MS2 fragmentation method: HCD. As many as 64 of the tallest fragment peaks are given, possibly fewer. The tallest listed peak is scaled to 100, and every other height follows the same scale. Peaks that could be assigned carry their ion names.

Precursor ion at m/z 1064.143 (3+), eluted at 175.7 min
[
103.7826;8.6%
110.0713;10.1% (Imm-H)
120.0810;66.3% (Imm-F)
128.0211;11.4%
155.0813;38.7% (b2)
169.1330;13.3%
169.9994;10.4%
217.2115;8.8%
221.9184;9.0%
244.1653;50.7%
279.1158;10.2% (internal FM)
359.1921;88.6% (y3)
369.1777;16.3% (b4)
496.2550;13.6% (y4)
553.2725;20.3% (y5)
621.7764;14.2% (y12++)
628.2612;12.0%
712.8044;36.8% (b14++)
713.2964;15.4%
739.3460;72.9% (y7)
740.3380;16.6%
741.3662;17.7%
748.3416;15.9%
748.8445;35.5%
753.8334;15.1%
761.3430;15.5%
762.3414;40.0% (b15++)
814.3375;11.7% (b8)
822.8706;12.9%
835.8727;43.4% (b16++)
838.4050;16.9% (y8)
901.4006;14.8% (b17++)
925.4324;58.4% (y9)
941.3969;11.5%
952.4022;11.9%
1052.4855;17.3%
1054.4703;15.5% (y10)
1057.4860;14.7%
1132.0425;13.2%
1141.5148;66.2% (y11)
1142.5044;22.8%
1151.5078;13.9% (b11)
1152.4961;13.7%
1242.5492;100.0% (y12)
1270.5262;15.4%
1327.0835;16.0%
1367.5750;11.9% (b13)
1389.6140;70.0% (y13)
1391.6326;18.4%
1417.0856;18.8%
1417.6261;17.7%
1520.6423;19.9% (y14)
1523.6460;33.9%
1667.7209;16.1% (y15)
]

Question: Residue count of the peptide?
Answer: 30 residues in total.

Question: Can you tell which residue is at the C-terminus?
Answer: Lysine (K)

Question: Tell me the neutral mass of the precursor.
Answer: 3189.407 Da = 3 × (m/z − 1.00728).

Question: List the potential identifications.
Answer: GPVDGLC[Carbamidomethyl]DHSLSEGVFMFTSESVGEGHPDK [99%]

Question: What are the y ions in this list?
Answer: y3, y4, y5, y7, y8, y9, y10, y11, y12, y13, y14 and y15.

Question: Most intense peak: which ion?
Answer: The peak at m/z 1242.5492 is assigned to y12, which represents the last 12 residues (TSESVGEGHPDK), charge 1+.

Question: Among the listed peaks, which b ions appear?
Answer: b2, b4, b8, b11, b13, b14, b15, b16 and b17.